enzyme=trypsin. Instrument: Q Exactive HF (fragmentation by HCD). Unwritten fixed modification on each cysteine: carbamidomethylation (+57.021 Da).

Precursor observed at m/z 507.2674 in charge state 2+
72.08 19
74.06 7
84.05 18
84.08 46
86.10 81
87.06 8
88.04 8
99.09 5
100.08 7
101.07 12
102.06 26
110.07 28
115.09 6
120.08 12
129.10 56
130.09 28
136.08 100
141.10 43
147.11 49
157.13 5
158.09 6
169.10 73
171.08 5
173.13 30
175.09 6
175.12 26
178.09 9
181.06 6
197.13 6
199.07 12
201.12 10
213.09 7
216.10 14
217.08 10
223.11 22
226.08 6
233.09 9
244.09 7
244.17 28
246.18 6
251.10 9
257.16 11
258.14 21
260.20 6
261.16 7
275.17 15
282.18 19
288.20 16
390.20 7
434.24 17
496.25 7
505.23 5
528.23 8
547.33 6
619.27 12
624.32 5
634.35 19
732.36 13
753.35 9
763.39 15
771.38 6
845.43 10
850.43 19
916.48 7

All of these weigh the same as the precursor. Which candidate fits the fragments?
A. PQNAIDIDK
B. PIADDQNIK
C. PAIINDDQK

Candidate C.

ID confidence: 99%
Assigned peaks: imm. Q-NH3 84.05 | imm. K-NH3 84.08 | imm. L/I 86.10 | imm. N 87.06 | imm. D 88.04 | imm. Q 101.07 | y1-H2O 129.10 | y1-NH3 130.09 | a2 141.10 | y1 147.11 | b2 169.10 | y2-H2O 257.16 | y2-NH3 258.14 | y2 275.17 | b3 282.18 | y3 390.20 | y4 505.23 | y5 619.27 | y6 732.36 | y7 845.43 | y8 916.48